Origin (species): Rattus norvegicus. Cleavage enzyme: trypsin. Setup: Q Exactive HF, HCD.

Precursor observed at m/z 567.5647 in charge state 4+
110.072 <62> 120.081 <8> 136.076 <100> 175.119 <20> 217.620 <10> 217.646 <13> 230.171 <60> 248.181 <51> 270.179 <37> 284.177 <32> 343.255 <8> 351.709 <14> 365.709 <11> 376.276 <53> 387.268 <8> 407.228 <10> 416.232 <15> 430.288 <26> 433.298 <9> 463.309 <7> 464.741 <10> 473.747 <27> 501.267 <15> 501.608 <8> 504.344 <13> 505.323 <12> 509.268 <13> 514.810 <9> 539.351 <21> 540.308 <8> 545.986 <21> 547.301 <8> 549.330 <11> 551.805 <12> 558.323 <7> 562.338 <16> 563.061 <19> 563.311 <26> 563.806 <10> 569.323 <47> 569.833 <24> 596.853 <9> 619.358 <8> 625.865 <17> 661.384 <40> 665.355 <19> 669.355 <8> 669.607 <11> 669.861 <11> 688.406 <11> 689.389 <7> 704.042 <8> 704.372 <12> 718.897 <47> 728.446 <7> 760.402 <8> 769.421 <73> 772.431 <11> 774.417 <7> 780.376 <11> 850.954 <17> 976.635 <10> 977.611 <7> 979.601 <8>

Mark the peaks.
376.276 [y1 +K[TMT6plex]] | 505.323 [y2 +E] | 665.355 [y3 +C[Carbamidomethyl]] | 780.376 [y4 +D] | 569.323 [y5²⁺ +K[TMT6plex]] | 625.865 [y6²⁺ +I] | 661.384 [y7²⁺ +A] | 718.897 [y8²⁺ +D] | 769.421 [y9²⁺ +T] | 850.954 [y10²⁺ +Y] | 343.255 [b1 +[TMT6plex]-L] | 430.288 [b2 +S] | 284.177 [b3²⁺ +H] | 365.709 [b4²⁺ +Y] | 416.232 [b5²⁺ +T] | 473.747 [b6²⁺ +D] | 509.268 [b7²⁺ +A] | 407.228 [b5-H2O²⁺] | 464.741 [b6-H2O²⁺] | 539.351 [a3] | 563.061 [precursor-H2O⁴⁺] | 563.311 [precursor-NH3⁴⁺] | 110.072 [imm(H)] | 136.076 [imm(Y)] | 230.171 [whole tag]

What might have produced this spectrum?
[TMT6plex]-LSHYTDAIK[TMT6plex]DC[Carbamidomethyl]EK[TMT6plex]
Posterior probability: 99%

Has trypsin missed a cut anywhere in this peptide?
Total missed: 1 (after K9).

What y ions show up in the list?
y1, y2, y3, y4, y5, y6, y7, y8, y9 and y10.

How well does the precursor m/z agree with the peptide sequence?
Since the calculated m/z is 567.5632, the error works out to +2.7 ppm.

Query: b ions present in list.
b1, b2, b3, b4, b5, b6 and b7.